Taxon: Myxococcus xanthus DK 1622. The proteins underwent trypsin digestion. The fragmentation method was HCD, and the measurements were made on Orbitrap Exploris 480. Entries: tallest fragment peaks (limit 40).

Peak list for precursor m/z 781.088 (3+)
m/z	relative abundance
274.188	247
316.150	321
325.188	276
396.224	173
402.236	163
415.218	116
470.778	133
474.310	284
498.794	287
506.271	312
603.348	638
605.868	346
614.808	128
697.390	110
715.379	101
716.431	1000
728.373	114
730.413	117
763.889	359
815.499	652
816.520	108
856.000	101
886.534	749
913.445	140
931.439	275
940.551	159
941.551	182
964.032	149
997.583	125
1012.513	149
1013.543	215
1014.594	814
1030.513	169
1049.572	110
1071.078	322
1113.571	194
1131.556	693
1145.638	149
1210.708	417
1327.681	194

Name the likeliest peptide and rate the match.
1. TVDVSEGKDVTPVQAVLESLVR | 0.99

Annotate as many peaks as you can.
716.431 (y6) | 1014.594 (y9) | 886.534 (y8) | 1131.556 (b11) | 815.499 (y7) | 603.348 (y5) | 1210.708 (y11) | 763.889 (b15^2) | 605.868 (y11^2) | 1071.078 (y20^2) | 316.150 (b3) | 498.794 (y9-H2O^2) | 474.310 (y4) | 325.188 (PVQ internal) | 931.439 (b9) | 274.188 (y2) | 1327.681 (b13) | 396.224 (PVQA internal) | 1030.513 (b10) | 964.032 (y18^2) | 614.808 (b12^2) | 415.218 (b4) | 728.373 (b14^2) | 856.000 (y16^2)

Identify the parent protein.
Serine/threonine protein kinase (MXAN_5696, Q1D0I9), residues 666 to 687.

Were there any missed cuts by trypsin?
Missed cleavage count: 1; located after K8.